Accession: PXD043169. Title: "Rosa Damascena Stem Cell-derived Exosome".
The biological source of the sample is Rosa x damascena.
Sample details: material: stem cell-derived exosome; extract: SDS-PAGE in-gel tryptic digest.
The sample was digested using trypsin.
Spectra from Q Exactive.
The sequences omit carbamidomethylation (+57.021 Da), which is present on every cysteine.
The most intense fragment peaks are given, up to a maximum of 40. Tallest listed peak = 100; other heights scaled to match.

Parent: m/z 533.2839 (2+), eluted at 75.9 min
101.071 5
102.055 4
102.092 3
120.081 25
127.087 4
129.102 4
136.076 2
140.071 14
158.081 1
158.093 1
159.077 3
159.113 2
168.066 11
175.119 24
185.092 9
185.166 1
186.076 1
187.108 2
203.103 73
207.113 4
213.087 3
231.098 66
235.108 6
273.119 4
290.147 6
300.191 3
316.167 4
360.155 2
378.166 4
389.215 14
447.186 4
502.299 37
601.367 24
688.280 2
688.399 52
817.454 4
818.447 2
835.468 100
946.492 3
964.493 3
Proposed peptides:
1. TEFSVLVDR (prob. 99%)
Mods: none
Calculated monoisotopic mass: 1064.5502 Da
Precursor error: +2.8 ppm
Matched intensity: 88%
Cleavages seen: 7 of 8
From protein: Putative alpha-mannosidase (RchiOBHm_Chr2g0176471, A0A2P6S6P1)
Neutral mass: 1064.553 Da
Ions assigned: 102.06 (imm. E), 120.08 (imm. F), 158.09 (y1-NH3), 159.11 (int(SV-CO)), 175.12 (y1), 187.11 (int(SV)), 203.10 (a2), 207.11 (int(FS-CO)), 213.09 (b2-H2O), 231.10 (b2), 235.11 (int(FS)), 273.12 (y2-NH3), 290.15 (y2), 300.19 (int(SVL)), 360.16 (b3-H2O), 378.17 (b3), 389.22 (y3), 447.19 (b4-H2O), 502.30 (y4), 601.37 (y5), 688.40 (y6), 817.45 (y7-H2O), 818.45 (y7-NH3), 835.47 (y7), 946.49 (y8-H2O)